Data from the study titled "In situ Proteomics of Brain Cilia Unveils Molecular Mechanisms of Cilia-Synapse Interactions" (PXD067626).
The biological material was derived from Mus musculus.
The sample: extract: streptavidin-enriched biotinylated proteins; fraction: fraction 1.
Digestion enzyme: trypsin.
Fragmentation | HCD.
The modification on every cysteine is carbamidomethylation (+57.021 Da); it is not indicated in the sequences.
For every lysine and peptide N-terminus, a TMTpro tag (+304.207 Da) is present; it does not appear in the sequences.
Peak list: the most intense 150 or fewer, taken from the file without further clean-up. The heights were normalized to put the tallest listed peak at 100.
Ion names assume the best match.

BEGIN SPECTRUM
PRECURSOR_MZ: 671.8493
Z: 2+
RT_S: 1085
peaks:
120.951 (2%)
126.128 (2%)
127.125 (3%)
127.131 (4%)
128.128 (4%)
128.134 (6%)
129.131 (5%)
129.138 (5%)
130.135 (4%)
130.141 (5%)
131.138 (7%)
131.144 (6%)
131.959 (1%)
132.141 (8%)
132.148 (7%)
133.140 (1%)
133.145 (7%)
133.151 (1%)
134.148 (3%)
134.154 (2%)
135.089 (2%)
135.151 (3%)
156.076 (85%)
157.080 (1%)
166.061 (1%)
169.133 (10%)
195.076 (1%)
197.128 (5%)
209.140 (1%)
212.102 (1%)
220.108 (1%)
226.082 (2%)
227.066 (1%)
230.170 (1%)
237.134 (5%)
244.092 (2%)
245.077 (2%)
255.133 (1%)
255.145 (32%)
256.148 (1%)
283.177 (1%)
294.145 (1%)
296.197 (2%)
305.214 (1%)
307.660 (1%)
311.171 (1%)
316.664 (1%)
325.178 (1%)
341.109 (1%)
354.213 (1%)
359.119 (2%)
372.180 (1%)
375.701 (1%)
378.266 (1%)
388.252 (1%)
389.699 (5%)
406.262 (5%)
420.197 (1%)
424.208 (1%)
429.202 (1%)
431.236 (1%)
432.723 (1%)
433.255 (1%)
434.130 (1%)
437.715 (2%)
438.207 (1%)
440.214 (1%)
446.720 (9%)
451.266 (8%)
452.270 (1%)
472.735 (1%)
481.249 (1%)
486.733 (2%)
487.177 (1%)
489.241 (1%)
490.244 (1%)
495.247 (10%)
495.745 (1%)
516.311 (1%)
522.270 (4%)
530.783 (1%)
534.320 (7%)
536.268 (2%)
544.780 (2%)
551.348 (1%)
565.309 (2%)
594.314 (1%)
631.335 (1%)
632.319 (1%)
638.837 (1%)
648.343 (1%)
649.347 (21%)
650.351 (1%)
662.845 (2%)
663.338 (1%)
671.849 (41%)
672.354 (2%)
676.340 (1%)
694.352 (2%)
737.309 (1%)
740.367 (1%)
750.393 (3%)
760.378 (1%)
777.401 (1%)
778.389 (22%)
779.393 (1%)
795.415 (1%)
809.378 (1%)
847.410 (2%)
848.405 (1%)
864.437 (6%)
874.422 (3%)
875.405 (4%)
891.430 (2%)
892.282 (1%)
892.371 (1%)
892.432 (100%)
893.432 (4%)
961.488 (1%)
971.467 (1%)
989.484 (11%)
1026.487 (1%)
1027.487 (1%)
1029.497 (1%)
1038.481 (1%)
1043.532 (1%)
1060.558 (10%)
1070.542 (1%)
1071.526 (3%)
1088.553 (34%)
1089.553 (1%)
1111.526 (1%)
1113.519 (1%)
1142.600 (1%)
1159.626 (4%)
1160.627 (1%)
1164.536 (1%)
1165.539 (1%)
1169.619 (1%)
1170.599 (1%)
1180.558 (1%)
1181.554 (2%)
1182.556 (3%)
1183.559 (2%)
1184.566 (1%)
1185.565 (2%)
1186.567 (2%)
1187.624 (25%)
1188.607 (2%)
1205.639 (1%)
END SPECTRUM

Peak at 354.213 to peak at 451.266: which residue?
The observed gap, 97.053, agrees with the residue mass of proline (P), 97.053.

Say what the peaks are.
156.076 [y1] | 255.145 [y2] | 354.213 [y3] | 451.266 [y4] | 565.309 [y5] | 694.352 [y6] | 809.378 [y7] | 406.262 [b1] | 534.320 [b2] | 649.347 [b3] | 778.389 [b4] | 892.432 [b5] | 989.484 [b6] | 1088.553 [b7] | 1187.624 [b8] | 237.134 [y2-18] | 433.255 [y4-18] | 676.340 [y6-18] | 516.311 [b2-18] | 631.335 [b3-18] | 632.319 [b3-17] | 760.378 [b4-18] | 874.422 [b5-18] | 875.405 [b5-17] | 971.467 [b6-18] | 1070.542 [b7-18] | 1071.526 [b7-17] | 1169.619 [b8-18] | 1170.599 [b8-17] | 378.266 [a1] | 750.393 [a4] | 864.437 [a5] | 961.488 [a6] | 1060.558 [a7] | 1159.626 [a8] | 662.845 [precursor-18(2+)] | 663.338 [precursor-17(2+)] | 671.849 [precursor(2+)] | 169.133 [int. PV-28] | 197.128 [int. PV] | 212.102 [int. NP] | 227.066 [int. DE-18] | 244.092 [int. QD] | 245.077 [int. DE] | 296.197 [int. PVV] | 311.171 [int. NPV] | 341.109 [int. DEN-18] | 359.119 [int. DEN] | 440.214 [int. ENPV] | 487.177 [int. QDEN] | 305.214 [intact tag] | 126.128 [tag reporter] | 127.125 [tag reporter] | 127.131 [tag reporter] | 128.128 [tag reporter] | 128.134 [tag reporter] | 129.131 [tag reporter] | 129.138 [tag reporter] | 130.135 [tag reporter] | 130.141 [tag reporter] | 131.138 [tag reporter] | 131.144 [tag reporter] | 132.141 [tag reporter] | 132.148 [tag reporter] | 133.140 [tag reporter] | 133.145 [tag reporter] | 133.151 [tag reporter] | 134.148 [tag reporter] | 134.154 [tag reporter] | 135.151 [tag reporter] | 157.080 [y1+i] | 256.148 [y2+i] | 452.270 [y4+i] | 650.351 [b3+i] | 672.354 [precursor(2+)+i] | 779.393 [b4+i] | 893.432 [b5+i] | 1089.553 [b7+i] | 1160.627 [a8+i]

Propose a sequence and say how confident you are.
TQDENPVVH
Certainty: 99%

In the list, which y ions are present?
y1, y2, y3, y4, y5, y6 and y7.

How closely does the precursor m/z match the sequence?
Error -0.7 ppm vs. calculated m/z 671.8497.

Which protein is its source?
Myelin basic protein (Mbp, P04370), residues 211 to 219.